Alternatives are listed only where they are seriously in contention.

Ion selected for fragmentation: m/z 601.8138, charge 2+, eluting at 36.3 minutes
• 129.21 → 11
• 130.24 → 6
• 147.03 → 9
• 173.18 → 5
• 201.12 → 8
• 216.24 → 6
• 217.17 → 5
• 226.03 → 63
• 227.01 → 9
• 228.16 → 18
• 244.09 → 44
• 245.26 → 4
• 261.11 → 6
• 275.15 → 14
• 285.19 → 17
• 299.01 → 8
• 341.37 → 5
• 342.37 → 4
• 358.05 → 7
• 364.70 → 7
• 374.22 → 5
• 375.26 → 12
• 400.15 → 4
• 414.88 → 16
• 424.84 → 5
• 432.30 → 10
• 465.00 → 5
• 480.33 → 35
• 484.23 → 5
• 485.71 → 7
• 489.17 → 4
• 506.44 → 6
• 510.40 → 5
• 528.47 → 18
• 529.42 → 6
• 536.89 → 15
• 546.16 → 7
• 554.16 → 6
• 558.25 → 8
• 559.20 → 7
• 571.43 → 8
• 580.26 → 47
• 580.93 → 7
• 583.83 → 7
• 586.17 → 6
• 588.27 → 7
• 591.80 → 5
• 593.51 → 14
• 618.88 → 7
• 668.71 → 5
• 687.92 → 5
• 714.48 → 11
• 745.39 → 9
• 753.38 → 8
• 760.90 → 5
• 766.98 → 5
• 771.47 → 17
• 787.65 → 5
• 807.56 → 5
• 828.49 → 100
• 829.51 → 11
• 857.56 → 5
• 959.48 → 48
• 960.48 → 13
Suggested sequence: (+43.01)-SLMGGGEGPVKK
Confidence: 85%
Mods: carbamylation on the N-terminus
Formula: C50H87N15O17S
Calculated mass: 1201.6125 Da
Error: +0.4 ppm
Explained intensity: 59%
Bonds covered: 10 of 11
Protein: Acetyl-coenzyme A synthetase (acsA, A9W5V0)
Protein's organism: Methylorubrum extorquens
Precursor neutral mass: 1201.613 Da
Order not shown by the fragments: G8-P9
Marked peaks: y1 at 147.03; y2 at 275.15; y3 at 374.22; y5 at 528.47; y7 at 714.48; y8 at 771.47; y9 at 828.49; y9++ at 414.88; y10 at 959.48; y10++ at 480.33; y11++ at 536.89; b2 at 244.09; b3 at 375.26; b4 at 432.30; b5 at 489.17; b6 at 546.16; y1-H2O at 129.21; y5-H2O at 510.40; y8-H2O at 753.38; b2-H2O at 226.03; a2 at 216.24; y5 M+1 at 529.42; y10 M+1 at 960.48

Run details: The sample under study is from Methylorubrum extorquens PA1. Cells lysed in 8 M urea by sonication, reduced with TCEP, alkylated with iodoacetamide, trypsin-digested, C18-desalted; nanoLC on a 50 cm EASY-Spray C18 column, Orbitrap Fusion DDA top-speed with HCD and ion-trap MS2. The sample: strain: PA1; material: bacterial cells; setting: in planta (Arabidopsis thaliana phyllosphere). Peptides were produced with trypsin as the protease. Fragmentation was carried out by HCD, with Orbitrap Fusion as the instrument. Fragments were measured at unit resolution, so match them within 0.5 m/z.